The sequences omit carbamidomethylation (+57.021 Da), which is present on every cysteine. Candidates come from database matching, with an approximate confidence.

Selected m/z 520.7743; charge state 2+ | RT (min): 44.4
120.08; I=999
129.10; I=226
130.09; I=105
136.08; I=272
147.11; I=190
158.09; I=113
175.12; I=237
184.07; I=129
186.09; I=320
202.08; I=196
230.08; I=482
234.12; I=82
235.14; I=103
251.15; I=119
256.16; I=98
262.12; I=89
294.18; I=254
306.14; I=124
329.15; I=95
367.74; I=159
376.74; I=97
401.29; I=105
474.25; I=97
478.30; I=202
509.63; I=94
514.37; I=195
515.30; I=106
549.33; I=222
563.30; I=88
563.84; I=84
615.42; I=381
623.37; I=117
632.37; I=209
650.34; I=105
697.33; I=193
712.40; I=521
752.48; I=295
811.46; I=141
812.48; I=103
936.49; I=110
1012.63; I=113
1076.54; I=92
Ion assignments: {"147.11": "y1", "294.18": "y2", "478.30": "y4", "549.33": "y5", "712.40": "y6", "811.46": "y7", "230.08": "b2", "329.15": "b3", "129.10": "y1-H2O", "130.09": "y1-NH3", "202.08": "a2", "256.16": "int AAL", "306.14": "int YAA", "120.08": "imm(F)", "136.08": "imm(Y)"}
Call: NDVYAALFK, probability 99%
Modified residues: none
Chemical formula: C49H73N11O14
Precursor mass error: +0.2 ppm
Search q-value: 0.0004
Source protein: Protein SWAP (swp-1, Q10580)
Location: 317-325
Protein's organism: Caenorhabditis elegans
Precursor neutral mass: 1039.534 Da
Stretches of unproven order: N1-D2, A6-L7

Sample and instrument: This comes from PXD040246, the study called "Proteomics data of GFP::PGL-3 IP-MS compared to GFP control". Material from Caenorhabditis elegans was analysed. The sample: material: embryos; treatment: heat stress (26 °C); extract: GFP-Trap immunoprecipitation. Protease: trypsin. MS/MS on Orbitrap Exploris 480, fragmentation by HCD.